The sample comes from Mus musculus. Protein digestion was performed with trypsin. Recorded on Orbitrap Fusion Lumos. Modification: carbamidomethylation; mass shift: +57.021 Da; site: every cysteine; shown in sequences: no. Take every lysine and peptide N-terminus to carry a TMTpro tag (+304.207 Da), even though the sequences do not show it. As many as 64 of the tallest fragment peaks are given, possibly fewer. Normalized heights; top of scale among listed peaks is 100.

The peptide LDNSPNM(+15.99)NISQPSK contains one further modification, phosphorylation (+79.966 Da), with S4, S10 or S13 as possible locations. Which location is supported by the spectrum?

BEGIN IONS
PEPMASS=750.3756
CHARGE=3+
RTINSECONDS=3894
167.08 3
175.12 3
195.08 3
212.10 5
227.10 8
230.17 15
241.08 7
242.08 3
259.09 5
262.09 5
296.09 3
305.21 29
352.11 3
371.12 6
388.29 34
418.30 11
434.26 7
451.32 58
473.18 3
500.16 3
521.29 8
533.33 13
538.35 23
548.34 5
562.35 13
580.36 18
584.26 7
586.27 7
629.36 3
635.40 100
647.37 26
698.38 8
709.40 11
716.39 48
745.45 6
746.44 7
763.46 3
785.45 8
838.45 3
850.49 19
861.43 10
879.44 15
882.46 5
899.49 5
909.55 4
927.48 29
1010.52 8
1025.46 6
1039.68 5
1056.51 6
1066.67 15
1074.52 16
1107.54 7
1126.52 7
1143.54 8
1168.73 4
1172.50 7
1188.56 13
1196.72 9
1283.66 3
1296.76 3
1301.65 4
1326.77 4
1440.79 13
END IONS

Result: site S4, LDNS(+79.97)PNM(+15.99)NISQPSK. y(5) at 850.49, b(6) at 1025.46 and b(7) at 1172.50 will fit S4 but will not fit S10. S4 fits y(2) at 538.35, y(3) at 635.40 and y(5) at 850.49; the alternative, S13, fails to.

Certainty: 0.99
Annotated peaks: 451.32 (y(1)), 538.35 (y(2)), 635.40 (y(3)), 763.46 (y(4)), 850.49 (y(5)), 418.30 (b(1)), 533.33 (b(2)), 647.37 (b(3)), 1025.46 (b(6)), 1172.50 (b(7)), 745.45 (y(4)-H2O), 746.44 (y(4)-NH3), 629.36 (b(3)-H2O), 716.39 (b(4)-H3PO4), 927.48 (b(6)-H3PO4), 1074.52 (b(7)-H3PO4), 1188.56 (b(8)-H3PO4), 1301.65 (b(9)-H3PO4), 212.10 (int(PN)), 262.09 (int(NM(+15.99))), 473.18 (int(PNM(+15.99)N)), 305.21 (whole tag)